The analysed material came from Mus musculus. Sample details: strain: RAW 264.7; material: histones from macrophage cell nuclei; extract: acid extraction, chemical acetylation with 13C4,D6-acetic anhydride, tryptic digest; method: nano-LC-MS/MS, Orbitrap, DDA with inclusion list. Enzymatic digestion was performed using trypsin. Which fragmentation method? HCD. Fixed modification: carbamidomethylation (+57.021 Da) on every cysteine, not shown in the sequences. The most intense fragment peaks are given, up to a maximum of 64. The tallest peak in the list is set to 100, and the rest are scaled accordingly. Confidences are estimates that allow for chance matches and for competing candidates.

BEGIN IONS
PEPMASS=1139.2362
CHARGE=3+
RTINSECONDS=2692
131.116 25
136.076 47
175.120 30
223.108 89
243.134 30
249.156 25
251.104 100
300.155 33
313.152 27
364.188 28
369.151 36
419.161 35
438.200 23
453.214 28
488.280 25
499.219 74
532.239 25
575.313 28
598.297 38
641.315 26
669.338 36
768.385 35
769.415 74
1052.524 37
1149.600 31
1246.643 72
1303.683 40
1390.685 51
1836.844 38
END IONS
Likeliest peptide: SYIEGYVPSQADVAVFEAVSGPPPADLCHALR
Conf.: 90%
Close rivals: none close
Calculated monoisotopic mass: 3414.6554 Da; Precursor error: +9.2 ppm; Share of listed intensity explained: 63%; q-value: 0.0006; Taxon: Mus musculus; Neutral mass: 3414.687 Da
Marked peaks: 136.076 (imm(Y)) | 175.120 (y1) | 223.108 (a2) | 243.134 (internal IE) | 251.104 (b2) | 300.155 (internal IEG) | 313.152 (internal PSQ) | 364.188 (b3) | 499.219 (internal PSQAD) | 532.239 (b5-H2O) | 769.415 (y6) | 1052.524 (y9) | 1149.600 (y10) | 1246.643 (y11) | 1390.685 (y13)